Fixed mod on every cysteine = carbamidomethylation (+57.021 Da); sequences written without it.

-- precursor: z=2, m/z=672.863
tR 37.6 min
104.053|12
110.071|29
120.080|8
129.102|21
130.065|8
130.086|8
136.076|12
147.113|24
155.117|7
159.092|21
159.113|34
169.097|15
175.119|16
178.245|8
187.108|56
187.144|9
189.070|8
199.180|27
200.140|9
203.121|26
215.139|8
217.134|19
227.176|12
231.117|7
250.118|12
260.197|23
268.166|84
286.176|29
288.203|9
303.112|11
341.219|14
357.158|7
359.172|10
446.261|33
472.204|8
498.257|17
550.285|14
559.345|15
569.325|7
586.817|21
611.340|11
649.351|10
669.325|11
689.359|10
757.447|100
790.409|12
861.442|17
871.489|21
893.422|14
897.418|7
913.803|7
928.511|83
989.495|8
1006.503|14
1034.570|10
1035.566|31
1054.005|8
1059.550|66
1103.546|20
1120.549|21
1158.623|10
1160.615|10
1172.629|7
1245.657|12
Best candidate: VSVMGNPTLGEIK
Confidence in the match: very high
Modified residues: none
Elemental formula: C58H101N15O19S
Calculated mass: 1343.7119 Da
Intensity explained: 60%
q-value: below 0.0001
Observed mass: 1343.711 Da
Residues the ladder does not order: P7-T8, G10-E11
What each peak is: 147.11 y1, 260.20 y2, 446.26 y4, 559.35 y5, 757.45 y7, 871.49 y8, 928.51 y9, 1059.55 y10, 1158.62 y11, 1245.66 y12, 187.11 b2, 286.18 b3, 129.10 y1-18, 130.09 y1-17, 169.10 b2-18, 268.17 b3-18, 159.11 a2, 187.14 TL-28 internal, 189.07 MG internal, 203.12 VM-28 internal, 215.14 TL internal, 231.12 VM internal, 303.11 MGN internal, 498.26 PTLGE internal, 611.34 PTLGEI internal, 104.05 imm. M
Likely interfering peptide: ILNLDEVASTGSK, charge 2, m/z 673.86; its peaks: 227.18 b2, 341.22 b3, 550.29 y6, 569.33 b5, 649.35 y7, 893.42 y9, 1006.50 y10, 1120.55 y11

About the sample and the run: The biological material was derived from Prevotella intermedia ATCC 25611 = DSM 20706. Conditions of this sample: strain: ATCC 25611; medium: brain-heart infusion and tryptic soy broth with hemin, vitamin K and cysteine; time: 24 h growth. Proteolysis: trypsin. The mass spectrometer was Orbitrap Fusion Lumos.